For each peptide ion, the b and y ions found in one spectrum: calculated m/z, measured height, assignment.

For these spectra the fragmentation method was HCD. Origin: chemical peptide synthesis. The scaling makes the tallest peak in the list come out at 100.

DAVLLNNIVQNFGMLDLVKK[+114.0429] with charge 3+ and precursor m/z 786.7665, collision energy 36
187.0713 80 b_2
261.1557 39 y_1
286.1397 98 b_3
389.2507 100 y_2
399.2238 29 b_4
488.3191 32 y_3
512.3079 7 b_5
601.4032 23 y_4
716.4301 42 y_5
740.3937 14 b_7
829.5142 27 y_6
960.5547 18 y_7
1017.5761 49 y_8
1164.6445 24 y_9
1278.6875 20 y_10
1406.7461 12 y_11
1505.8145 18 y_12

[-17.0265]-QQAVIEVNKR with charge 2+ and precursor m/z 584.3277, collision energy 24
175.1190 9 y_1
240.0979 13 b_2
311.1350 66 b_3
379.7296 23 y_6^2
410.2034 80 b_4
417.2568 22 y_3
429.2638 22 y_7^2
464.7823 26 y_8^2
516.3253 25 y_4
523.2875 23 b_5
645.3679 86 y_5
652.3301 8 b_6
758.4519 100 y_6
857.5203 9 y_7
928.5574 8 y_8

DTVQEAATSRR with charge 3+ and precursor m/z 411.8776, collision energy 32
175.1190 11 y_1
217.0819 14 b_2
260.1535 1 y_4^2
295.6721 3 y_5^2
331.1906 21 y_6^2
395.7119 32 y_7^2
418.2521 1 y_3
459.7412 100 y_8^2
509.2754 84 y_9^2
519.2997 3 y_4
559.7993 3 y_10^2
590.3369 3 y_5
661.3740 4 y_6
790.4166 3 y_7

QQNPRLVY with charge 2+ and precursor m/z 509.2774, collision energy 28
182.0812 61 y_1
257.1244 17 b_2
281.1496 13 y_2
324.1974 4 y_5^2
369.2063 9 b_6^2
371.1674 5 b_3
418.7405 12 b_7^2
550.3348 4 y_4
647.3875 89 y_5
737.4053 9 b_6
761.4304 100 y_6
836.4737 16 b_7
889.4890 10 y_7

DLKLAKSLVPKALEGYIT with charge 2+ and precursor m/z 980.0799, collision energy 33
120.0655 2 y_1
229.1183 6 b_2
233.1496 10 y_2
357.2133 21 b_3
470.2973 64 b_4
541.3344 54 b_5
582.2770 2 y_5
632.9030 11 b_12^2
669.4294 15 b_6
689.4450 8 b_13^2
695.3610 3 y_6
753.9663 8 b_14^2
756.4614 11 b_7
766.3981 2 y_7
782.4771 8 b_15^2
864.0087 24 b_16^2
866.0244 3 y_16^2
869.5455 21 b_8
894.4931 3 y_8
920.5508 19 b_17^2
922.5664 2 y_17^2
968.6139 100 b_9
991.5459 49 y_9
1065.6666 3 b_10
1090.6143 7 y_10
1193.7616 3 b_11
1203.6984 3 y_11
1264.7987 4 b_12
1290.7303 10 y_12
1377.8828 4 b_13
1418.8253 4 y_13
1489.8624 2 y_14

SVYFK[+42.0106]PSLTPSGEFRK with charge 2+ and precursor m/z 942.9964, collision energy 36
187.1077 18 b_2
350.1711 32 b_3
450.2823 10 y_3
497.2395 1 b_4
723.3784 1 y_6
820.4312 24 y_7
921.4789 11 y_8
1034.5629 5 y_9
1121.5950 8 y_10
1218.6477 100 y_11
1388.7533 8 y_12
1535.8217 4 y_13

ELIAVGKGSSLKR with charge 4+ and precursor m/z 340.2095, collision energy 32
175.1190 16 y_1
243.1339 1 b_2
252.1686 2 y_4^2
278.1715 5 y_8^3
295.6847 2 y_5^2
303.2139 7 y_2
311.1943 13 y_9^3
324.1954 12 y_6^2
334.8733 13 y_10^3
372.5680 2 y_11^3
388.2429 17 y_7^2
416.2980 4 y_3
416.7536 100 y_8^2
466.2878 38 y_9^2
501.8064 35 y_10^2
503.3300 7 y_4
590.3621 8 y_5
647.3835 62 y_6
775.4785 2 y_7
832.4999 13 y_8

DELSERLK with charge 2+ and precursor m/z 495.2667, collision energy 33
147.1128 8 y_1
245.0768 83 b_2
260.1969 3 y_2
316.6899 3 y_5^2
358.1609 7 b_3
373.2320 39 y_6^2
416.2980 9 y_3
437.7533 16 y_7^2
445.1929 2 b_4
545.3406 16 y_4
632.3726 100 y_5
730.3366 7 b_6
745.4567 66 y_6
843.4207 5 b_7

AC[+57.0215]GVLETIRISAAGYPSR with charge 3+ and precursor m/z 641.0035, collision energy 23
175.1190 5 y_1
232.0750 25 b_2
289.0965 9 b_3
359.2037 2 y_3
388.1649 14 b_4
500.7658 5 b_9^2
501.2490 7 b_5
539.2936 5 y_10^2
557.3079 2 b_10^2
579.2885 14 y_5
595.8356 5 y_11^2
600.8239 5 b_11^2
636.3425 5 b_12^2
646.3595 16 y_12^2
650.3256 7 y_6
671.8610 5 b_13^2
710.8808 25 y_13^2
721.3628 5 y_7
767.4229 68 y_14^2
808.3948 5 y_8
816.9570 11 y_15^2
845.4678 100 y_16^2
873.9458 2 b_17^2

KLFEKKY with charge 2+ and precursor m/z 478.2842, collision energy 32
182.0812 52 y_1
242.1863 24 b_2
310.1761 68 y_2
357.6947 8 y_5^2
387.7473 36 b_6^2
389.2547 12 b_3
414.2367 4 y_6^2
438.2711 64 y_3
518.2973 28 b_4
567.3137 20 y_4
646.3923 68 b_5
714.3821 100 y_5
774.4872 16 b_6
827.4662 80 y_6

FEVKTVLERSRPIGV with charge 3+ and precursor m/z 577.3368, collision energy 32
118.0863 1 y_1
175.1077 2 y_2
277.1183 38 b_2
376.1867 2 b_3
385.2445 2 y_4
392.7430 4 y_7^2
513.8063 3 y_9^2
563.3406 6 y_10^2
613.8644 50 y_11^2
628.3777 6 y_6
677.9119 72 y_12^2
727.4461 100 y_13^2
791.9674 24 y_14^2